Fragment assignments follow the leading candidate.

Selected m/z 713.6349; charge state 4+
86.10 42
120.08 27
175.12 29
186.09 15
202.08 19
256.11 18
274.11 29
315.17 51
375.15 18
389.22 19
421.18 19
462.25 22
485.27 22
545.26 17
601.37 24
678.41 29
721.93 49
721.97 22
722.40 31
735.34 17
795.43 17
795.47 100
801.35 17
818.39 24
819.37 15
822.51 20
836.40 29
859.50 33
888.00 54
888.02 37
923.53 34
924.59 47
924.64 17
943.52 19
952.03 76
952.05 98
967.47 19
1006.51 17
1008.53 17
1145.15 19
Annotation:
m/z 86.10: imm(L/I)
m/z 120.08: imm(F)
m/z 186.09: int GQ
m/z 202.08: b2
m/z 315.17: b3
m/z 375.15: int TGDT
m/z 389.22: y3
m/z 421.18: int FTGD
m/z 485.27: y4-NH3
m/z 601.37: y5
m/z 678.41: y11 2+
m/z 721.93: y12 2+
m/z 735.34: b7
m/z 795.47: y13 2+
m/z 819.37: b8-NH3
m/z 836.40: b8
m/z 859.50: y14 2+
m/z 888.00: y15 2+
m/z 923.53: y16 2+
m/z 924.59: y8
m/z 943.52: y17-NH3 2+
m/z 952.03: y17 2+
Matches:
1. NSLFTGDTLGAGQFSFQRPLLVLVDR [almost certain, 99%]
Formula: C129H203N35O38
Calculated mass: 2850.5028 Da
Matched intensity: 62%
Source protein: Sec1 family domain-containing protein 1 (SCFD1, Q8WVM8)
Species: Homo sapiens
Neutral mass: 2850.510 Da

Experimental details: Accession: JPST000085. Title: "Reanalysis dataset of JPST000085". The origin of the sample is Homo sapiens. Sample details: strain: 585A1 induced pluripotent stem cell line; material: cells. Protease for the digest: trypsin. For these measurements the instrument was TripleTOF 5600.